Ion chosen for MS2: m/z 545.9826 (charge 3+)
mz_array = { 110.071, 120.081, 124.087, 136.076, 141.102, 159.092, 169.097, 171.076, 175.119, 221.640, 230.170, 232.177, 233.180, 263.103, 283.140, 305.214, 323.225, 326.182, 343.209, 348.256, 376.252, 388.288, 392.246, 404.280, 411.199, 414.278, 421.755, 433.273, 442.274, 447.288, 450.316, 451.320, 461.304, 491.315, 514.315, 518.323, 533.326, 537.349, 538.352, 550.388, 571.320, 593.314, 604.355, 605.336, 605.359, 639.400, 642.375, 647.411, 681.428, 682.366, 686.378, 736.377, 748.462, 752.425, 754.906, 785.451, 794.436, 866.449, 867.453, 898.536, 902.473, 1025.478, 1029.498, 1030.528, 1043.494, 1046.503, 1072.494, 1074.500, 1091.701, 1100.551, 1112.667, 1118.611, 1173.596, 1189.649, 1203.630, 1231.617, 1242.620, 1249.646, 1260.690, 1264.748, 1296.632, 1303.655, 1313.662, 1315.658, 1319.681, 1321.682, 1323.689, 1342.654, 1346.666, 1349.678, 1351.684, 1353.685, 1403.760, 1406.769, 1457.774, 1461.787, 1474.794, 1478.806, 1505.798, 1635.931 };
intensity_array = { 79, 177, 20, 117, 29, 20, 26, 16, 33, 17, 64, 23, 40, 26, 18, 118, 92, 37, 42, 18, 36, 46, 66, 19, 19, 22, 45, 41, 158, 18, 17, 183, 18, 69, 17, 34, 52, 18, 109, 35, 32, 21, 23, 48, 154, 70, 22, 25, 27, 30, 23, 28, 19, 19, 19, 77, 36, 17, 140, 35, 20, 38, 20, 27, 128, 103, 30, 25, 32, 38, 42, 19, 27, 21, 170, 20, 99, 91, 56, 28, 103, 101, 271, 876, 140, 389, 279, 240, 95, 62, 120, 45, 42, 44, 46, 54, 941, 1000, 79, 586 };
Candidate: none found
Precursor neutral mass: 1634.926 Da

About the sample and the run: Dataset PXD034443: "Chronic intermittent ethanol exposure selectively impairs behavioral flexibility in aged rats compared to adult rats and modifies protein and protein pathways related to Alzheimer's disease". In terms of species, the sample is from Rattus norvegicus. Recorded for this sample: material: hippocampus; time: aged (70 weeks old at start); tmt mix: ethanol gavage and water gavage rats; fraction: 8. Cleaved with trypsin. Instrument = Q Exactive HF.